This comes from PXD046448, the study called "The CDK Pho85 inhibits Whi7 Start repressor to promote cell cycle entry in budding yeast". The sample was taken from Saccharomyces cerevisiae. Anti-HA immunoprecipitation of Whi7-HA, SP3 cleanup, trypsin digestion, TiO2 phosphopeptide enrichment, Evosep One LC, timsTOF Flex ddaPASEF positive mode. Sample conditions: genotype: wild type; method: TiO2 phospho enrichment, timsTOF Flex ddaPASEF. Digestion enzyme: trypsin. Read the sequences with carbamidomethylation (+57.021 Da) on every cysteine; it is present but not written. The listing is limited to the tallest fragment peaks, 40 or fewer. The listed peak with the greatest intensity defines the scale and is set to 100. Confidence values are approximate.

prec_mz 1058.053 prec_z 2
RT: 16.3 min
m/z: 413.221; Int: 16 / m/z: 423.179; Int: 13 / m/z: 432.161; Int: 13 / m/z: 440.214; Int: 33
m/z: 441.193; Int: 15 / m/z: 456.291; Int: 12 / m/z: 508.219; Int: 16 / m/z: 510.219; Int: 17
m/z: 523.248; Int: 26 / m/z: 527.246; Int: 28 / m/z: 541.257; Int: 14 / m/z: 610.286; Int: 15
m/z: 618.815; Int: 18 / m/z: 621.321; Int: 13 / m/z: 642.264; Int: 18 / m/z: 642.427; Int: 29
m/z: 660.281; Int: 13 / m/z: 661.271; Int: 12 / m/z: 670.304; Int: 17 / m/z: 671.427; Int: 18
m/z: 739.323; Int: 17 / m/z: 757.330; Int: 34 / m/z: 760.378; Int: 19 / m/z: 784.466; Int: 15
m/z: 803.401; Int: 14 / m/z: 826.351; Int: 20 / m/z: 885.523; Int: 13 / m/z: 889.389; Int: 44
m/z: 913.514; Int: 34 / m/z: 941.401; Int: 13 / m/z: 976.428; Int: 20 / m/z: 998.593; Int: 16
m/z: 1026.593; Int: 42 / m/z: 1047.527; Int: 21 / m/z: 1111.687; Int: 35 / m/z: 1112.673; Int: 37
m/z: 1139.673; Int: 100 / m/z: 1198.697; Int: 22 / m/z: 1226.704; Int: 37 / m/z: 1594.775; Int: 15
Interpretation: SRVLTINELISPNLDTESN
Estimated confidence: 0.90
Mods: none
Matched intensity: 48%
Organism: Saccharomyces cerevisiae
Peptide ends: one end was not made by the enzyme
Peak identities: 440.214 (internal PNLD) | 456.291 (b4) | 541.257 (internal PNLDT) | 660.281 (y6-H2O) | 661.271 (y6-NH3) | 670.304 (internal PNLDTE) | 784.466 (b7) | 889.389 (y8) | 913.514 (b8) | 976.428 (y9) | 998.593 (a9) | 1026.593 (b9) | 1111.687 (a10) | 1139.673 (b10) | 1226.704 (b11)